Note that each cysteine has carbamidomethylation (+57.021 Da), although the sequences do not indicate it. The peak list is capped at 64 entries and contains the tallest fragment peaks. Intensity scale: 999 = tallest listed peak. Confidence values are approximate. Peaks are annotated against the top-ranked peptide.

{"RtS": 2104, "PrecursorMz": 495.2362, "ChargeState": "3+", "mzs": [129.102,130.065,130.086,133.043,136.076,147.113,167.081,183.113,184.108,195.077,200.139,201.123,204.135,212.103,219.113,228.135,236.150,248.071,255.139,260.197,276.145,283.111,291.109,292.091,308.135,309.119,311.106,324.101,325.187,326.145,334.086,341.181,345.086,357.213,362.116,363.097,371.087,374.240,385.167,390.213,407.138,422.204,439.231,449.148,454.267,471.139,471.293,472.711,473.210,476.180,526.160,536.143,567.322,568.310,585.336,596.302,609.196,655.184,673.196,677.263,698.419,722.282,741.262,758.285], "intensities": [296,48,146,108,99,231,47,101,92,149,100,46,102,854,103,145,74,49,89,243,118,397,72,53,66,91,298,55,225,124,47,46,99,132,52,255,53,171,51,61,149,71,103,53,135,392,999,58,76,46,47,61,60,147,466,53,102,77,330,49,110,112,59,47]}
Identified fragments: y1-H2O = 129.102; y1-NH3 = 130.086; imm(C(cam)) = 133.043; imm(Y) = 136.076; y1 = 147.113; internal NP-CO = 184.108; internal LN-CO = 200.139; internal NP = 212.103; internal LN = 228.135; y4 2+ = 236.150; internal CS = 248.071; y2 = 260.197; a2 = 283.111; b2 = 311.106; internal YC = 324.101; internal LNP = 325.187; internal NPN = 326.145; internal CSD-H2O = 345.086; y3-NH3 = 357.213; internal CSD = 363.097; y3 = 374.240; b3-CH4SO = 407.138; internal LNPN = 439.231; y4-NH3 = 454.267; b3 = 471.139; y4 = 471.293; internal CSDL = 476.180; internal YCSD = 526.160; y5-NH3 = 568.310; y5 = 585.336; b5-CH4SO = 609.196; b5-H2O = 655.184; b5 = 673.196; y6 = 698.419; b6-CH4SO = 722.282
What it could be:
1) M[+15.9949]YCSDLLNPNLK | almost certain
PTMs: oxidation on M1 | Chemical formula: C63H102N16O21S2 | Calculated mass: 1482.6847 Da | Explained intensity: 79% | Backbone bonds with an ion: 9 of 11 | Protein: Sperm acrosome membrane-associated protein 3 (SPACA3, Q8IXA5) | Location: 164-175 | Measured neutral mass: 1482.687 Da

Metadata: organism=Homo sapiens. Experimental condition: material: ejaculated spermatozoa. The sample was digested using trypsin. Fragmentation was carried out by HCD.